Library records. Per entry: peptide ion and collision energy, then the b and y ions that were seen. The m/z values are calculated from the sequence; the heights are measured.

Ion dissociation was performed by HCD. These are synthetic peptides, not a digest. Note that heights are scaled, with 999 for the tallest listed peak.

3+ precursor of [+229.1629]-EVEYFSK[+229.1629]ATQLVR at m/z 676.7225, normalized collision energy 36
175.119 999 y1
274.187 62 y2
359.213 500 b1
458.281 250 b2
566.356 125 y8^2+
587.324 500 b3
616.378 125 y5
639.890 125 y9^2+
671.376 437 b7^2+
687.415 187 y6
706.895 250 b8^2+
721.422 250 y10^2+
750.387 375 b4
757.419 250 b9^2+
785.943 187 y11^2+
821.448 624 b10^2+
835.477 375 y12^2+
877.990 375 b11^2+
897.456 125 b5
927.524 375 b12^2+
1131.705 62 y8

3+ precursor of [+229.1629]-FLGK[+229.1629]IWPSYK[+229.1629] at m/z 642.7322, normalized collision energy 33
362.216 60 y4^2+
376.276 210 y1
377.239 80 b1
452.805 140 b4^2+
455.255 40 y5^2+
490.323 70 b2
509.347 480 b5^2+
539.339 60 y2
547.344 20 b3
602.386 999 b6^2+
626.371 100 y3
690.426 40 y7^2+
694.429 40 b8^2+
718.937 140 y8^2+
723.424 739 y4
775.479 180 y9^2+
909.503 180 y5
1017.686 30 b5
1022.587 30 y6

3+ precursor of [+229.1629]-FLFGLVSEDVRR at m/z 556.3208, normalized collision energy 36
166.114 20 y2^2+
175.119 480 y1
215.648 999 y3^2+
273.161 190 y4^2+
331.220 20 y2
337.683 40 y5^2+
377.239 180 b1
381.199 160 y6^2+
430.288 110 y3
430.733 140 y7^2+
487.275 40 y8^2+
490.323 280 b2
515.786 60 y9^2+
545.315 80 y4
589.320 80 y10^2+
637.391 130 b3
645.862 120 y11^2+
674.358 40 y5
694.413 819 b4
746.922 140 b11^2+
761.390 180 y6
807.497 509 b5
860.458 50 y7
906.565 80 b6
993.597 20 b7
1030.564 30 y9
1122.640 20 b8
1177.632 20 y10
1237.667 120 b9
1336.735 10 b10

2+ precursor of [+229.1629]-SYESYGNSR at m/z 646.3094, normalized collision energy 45
175.119 939 y1
262.151 190 y2
317.202 649 b1
376.194 60 y3
433.215 210 y4
480.266 460 b2
596.279 150 y5
609.308 899 b3
683.311 500 y6
696.340 999 b4
812.353 180 y7
859.404 130 b5
916.425 220 b6
975.417 120 y8
1030.468 70 b7

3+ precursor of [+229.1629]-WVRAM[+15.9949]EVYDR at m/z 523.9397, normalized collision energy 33
175.119 999 y1
336.213 143 b3^2+
416.250 71 b1
453.209 214 y3
509.771 143 b6^2+
515.318 143 b2
552.278 214 y4
559.305 143 b7^2+
640.837 143 b8^2+
681.320 143 y5
698.350 500 b9^2+

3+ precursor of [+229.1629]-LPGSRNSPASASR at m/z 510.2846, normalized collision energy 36
175.119 869 y1
262.151 30 y2
294.659 150 y6^2+
333.188 50 y3
343.254 500 b1
370.734 240 b5^2+
420.220 190 y4
427.756 80 b6^2+
471.272 150 b7^2+
473.247 40 y9^2+
491.257 240 y5
497.328 90 b3
545.273 60 y11^2+
555.317 190 b9^2+
584.361 100 b4
588.310 529 y6
593.800 999 y12^2+
598.833 330 b10^2+
634.351 270 b11^2+
675.342 210 y7
677.867 240 b12^2+
789.385 250 y8